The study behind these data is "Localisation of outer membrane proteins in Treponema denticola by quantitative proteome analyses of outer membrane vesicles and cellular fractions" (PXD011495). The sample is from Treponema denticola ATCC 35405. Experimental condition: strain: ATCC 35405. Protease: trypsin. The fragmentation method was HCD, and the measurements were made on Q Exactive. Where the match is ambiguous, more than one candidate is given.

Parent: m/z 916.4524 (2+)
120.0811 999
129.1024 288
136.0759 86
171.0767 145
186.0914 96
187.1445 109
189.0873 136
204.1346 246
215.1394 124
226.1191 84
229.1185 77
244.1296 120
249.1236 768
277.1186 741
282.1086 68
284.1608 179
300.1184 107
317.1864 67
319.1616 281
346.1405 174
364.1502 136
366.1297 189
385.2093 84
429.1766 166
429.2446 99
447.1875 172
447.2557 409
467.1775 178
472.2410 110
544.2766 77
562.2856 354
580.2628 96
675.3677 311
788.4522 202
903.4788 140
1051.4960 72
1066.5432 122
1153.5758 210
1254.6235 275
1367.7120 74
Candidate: FESTLTSYDILDKDGK
Est. probability: 99%
Formula: C81H126N18O30
Theoretical neutral mass: 1830.8887 Da
Error: +0.8 ppm
Intensity explained: 88%
Bonds covered: 13 of 15
Protein match: Peptide ABC transporter, peptide-binding protein OppA (oppA, Q73NT1)
Taxon: Treponema denticola
Measured neutral mass: 1830.890 Da
Marked peaks:
204.1346 y2
319.1616 y3
447.2557 y4
562.2856 y5
675.3677 y6
788.4522 y7
903.4788 y8
1066.5432 y9
1153.5758 y10
1254.6235 y11
1367.7120 y12
277.1186 b2
364.1502 b3
129.1024 y1-H2O
429.2446 y4-H2O
544.2766 y5-H2O
346.1405 b3-H2O
447.1875 b4-H2O
249.1236 a2
171.0767 int(ST-H2O)
187.1445 int(TL-CO)
189.0873 int(ST)
215.1394 int(TL)
229.1185 int(DI)
244.1296 int(DK)
366.1297 int(SYD)
467.1775 int(TSYD)
472.2410 int(LDKD)
120.0811 imm F
136.0759 imm Y